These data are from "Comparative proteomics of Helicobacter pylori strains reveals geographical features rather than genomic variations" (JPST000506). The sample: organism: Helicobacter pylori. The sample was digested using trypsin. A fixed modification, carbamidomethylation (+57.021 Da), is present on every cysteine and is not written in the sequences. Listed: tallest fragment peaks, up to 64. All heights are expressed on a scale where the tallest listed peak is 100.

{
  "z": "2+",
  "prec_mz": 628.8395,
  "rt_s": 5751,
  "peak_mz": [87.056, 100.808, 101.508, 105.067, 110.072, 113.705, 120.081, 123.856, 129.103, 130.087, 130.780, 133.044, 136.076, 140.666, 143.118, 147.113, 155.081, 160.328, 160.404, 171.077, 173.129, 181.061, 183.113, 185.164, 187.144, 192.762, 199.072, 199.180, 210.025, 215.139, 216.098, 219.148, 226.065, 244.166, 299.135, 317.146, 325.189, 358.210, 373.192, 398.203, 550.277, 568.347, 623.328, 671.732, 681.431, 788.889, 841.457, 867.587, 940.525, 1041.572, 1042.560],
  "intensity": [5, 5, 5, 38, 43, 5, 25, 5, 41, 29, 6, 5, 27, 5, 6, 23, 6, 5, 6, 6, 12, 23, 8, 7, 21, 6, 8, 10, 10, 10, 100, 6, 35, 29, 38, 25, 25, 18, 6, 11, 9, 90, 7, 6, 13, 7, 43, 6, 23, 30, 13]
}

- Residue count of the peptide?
  It contains 11 residues.

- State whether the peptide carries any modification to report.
  Modifications to report: none.

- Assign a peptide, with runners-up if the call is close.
  1. SQTVCLPLNPK | 0.99

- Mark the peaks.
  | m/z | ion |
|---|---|
| 87.056 | imm. N |
| 129.103 | y(1)-H2O |
| 130.087 | y(1)-NH3 |
| 133.044 | imm. C(cam) |
| 147.113 | y(1) |
| 199.072 | b(2)-NH3 |
| 216.098 | b(2) |
| 244.166 | y(2) |
| 299.135 | b(3)-H2O |
| 317.146 | b(3) |
| 325.189 | internal PLN |
| 358.210 | y(3) |
| 373.192 | internal VCL |
| 398.203 | b(4)-H2O |
| 568.347 | y(5) |
| 681.431 | y(6) |
| 841.457 | y(7) |
| 940.525 | y(8) |
| 1041.572 | y(9) |

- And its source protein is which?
  TonB-dependent receptor family protein (F7218_07865, A0A7K1P211, Helicobacter pylori), residues 678 to 688.

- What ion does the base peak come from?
  m/z 216.098 is identified as b(2), representing the first 2 residues (SQ), charge 1+.

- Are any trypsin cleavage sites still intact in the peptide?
  No missed sites.